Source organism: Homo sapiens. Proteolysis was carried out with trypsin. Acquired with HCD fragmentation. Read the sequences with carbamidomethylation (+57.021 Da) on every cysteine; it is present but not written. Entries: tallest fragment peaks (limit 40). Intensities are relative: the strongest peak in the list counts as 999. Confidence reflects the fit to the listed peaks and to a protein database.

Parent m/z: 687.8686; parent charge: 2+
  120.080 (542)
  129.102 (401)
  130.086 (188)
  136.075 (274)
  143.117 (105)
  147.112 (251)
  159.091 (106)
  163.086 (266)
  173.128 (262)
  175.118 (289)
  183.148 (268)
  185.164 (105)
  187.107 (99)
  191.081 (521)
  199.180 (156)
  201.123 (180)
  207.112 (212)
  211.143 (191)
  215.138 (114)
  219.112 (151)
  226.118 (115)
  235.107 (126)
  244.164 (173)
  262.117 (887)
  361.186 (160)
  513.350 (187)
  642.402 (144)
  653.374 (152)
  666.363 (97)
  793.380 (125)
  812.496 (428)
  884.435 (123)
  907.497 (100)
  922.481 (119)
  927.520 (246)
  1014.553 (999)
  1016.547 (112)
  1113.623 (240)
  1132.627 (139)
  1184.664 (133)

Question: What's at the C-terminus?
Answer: K = lysine.

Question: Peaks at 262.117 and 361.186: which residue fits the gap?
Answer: The gap amounts to 99.069; the matching residue is valine (V) at residue mass 99.068.

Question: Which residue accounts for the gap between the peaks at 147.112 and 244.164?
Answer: Gap: 97.052 | Match: proline (P) | Residue mass: 97.053

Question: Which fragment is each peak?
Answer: 147.112 (y1 +K); 244.164 (y2 +P); 513.350 (y4 +LR); 812.496 (y7 +GLE); 927.520 (y8 +D); 1014.553 (y9 +S); 1113.623 (y10 +V); 1184.664 (y11 +A); 191.081 (b1 +[Carbamyl]-F); 262.117 (b2 +A); 361.186 (b3 +V); 129.102 (y1-H2O); 130.086 (y1-NH3); 163.086 (a1); 187.107 (internal-VS); 120.080 (Imm-F)

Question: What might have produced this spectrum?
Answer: [Carbamyl]-FAVSDGLELRPK [99%]

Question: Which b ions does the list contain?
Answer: b1, b2 and b3.

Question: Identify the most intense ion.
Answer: The peak at m/z 1014.553 is the ion y9, which here means the last 9 residues (SDGLELRPK), charge 1+.